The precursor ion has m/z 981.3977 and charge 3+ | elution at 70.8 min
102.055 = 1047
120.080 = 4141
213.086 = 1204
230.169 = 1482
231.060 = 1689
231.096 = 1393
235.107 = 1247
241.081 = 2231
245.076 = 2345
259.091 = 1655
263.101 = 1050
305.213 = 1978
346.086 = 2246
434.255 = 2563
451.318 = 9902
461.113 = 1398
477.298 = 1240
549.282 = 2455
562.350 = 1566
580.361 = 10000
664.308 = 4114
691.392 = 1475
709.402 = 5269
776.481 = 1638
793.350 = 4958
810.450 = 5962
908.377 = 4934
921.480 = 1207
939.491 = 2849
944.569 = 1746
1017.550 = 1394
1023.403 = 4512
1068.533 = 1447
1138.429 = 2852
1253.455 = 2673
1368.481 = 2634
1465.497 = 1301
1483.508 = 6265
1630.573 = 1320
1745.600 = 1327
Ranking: {"(+304.21)-EDDEDDDDDDFDEEETEEK(+304.21)": "99%"}
Chemical formula: C106[13C]14H174N22[15N]4O59
Calculated monoisotopic mass: 2941.1766 Da
Error: -1.8 ppm
Explained intensity: 93%
Bond coverage: 18 of 18
Termini: one end was not made by the enzyme
Explained peaks:
mz,ion
102.055,Imm-E
120.080,Imm-F
213.086,int(ET-H2O)
231.060,int(DD)
231.096,int(ET)
235.107,int(DF-CO)
241.081,int(EE-H2O)
245.076,int(DE)
259.091,int(EE)
263.101,int(DF)
305.213,cleaved tag
346.086,int(DDD)
434.255,b1
451.318,y1
461.113,int(DDDD)
549.282,b2
562.350,y2-H2O
580.361,y2
664.308,b3
691.392,y3-H2O
709.402,y3
793.350,b4
810.450,y4
908.377,b5
921.480,y5-H2O
939.491,y5
1023.403,b6
1068.533,y6
1138.429,b7
1253.455,b8
1368.481,b9
1465.497,b10-H2O
1483.508,b10
1630.573,b11
1745.600,b12

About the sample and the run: Experimental condition: fraction: 1. Proteins were subjected to digestion with trypsin. Ion dissociation was performed by HCD.